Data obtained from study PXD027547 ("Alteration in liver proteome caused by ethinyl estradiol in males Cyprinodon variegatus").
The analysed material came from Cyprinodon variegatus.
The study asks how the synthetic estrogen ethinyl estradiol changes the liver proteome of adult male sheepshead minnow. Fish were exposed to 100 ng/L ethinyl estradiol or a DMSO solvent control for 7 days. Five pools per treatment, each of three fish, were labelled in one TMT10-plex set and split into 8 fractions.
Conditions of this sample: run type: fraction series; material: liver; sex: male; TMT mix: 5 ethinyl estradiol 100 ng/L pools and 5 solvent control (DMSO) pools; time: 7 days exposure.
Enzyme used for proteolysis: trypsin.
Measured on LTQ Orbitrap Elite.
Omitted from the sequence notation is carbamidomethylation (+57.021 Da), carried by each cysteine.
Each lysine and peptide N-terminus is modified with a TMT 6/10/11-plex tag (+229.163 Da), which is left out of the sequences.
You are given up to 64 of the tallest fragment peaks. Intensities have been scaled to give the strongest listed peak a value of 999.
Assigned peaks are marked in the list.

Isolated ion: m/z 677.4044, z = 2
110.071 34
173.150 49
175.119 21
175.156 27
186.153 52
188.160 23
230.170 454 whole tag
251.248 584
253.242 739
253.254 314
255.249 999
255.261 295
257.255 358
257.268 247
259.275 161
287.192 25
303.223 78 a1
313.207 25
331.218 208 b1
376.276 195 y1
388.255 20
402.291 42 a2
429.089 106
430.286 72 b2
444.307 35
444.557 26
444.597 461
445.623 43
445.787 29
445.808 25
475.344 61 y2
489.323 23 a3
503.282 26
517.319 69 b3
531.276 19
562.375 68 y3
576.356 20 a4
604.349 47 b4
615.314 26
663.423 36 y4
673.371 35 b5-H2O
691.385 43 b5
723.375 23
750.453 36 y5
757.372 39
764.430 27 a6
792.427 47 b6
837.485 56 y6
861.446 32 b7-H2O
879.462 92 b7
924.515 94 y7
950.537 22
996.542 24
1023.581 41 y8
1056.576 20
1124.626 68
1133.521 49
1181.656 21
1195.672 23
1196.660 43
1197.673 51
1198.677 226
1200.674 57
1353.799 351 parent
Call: TVSSSTSVK [99%]
Mods: only the fixed ones; Formula: C52[13C]8H106N12[15N]2O20; Precursor mass error: +1.9 ppm; Protein: VAMP associated protein B and C (A0A3Q2C884); Precursor neutral mass: 1352.794 Da; Residues the ladder does not order: none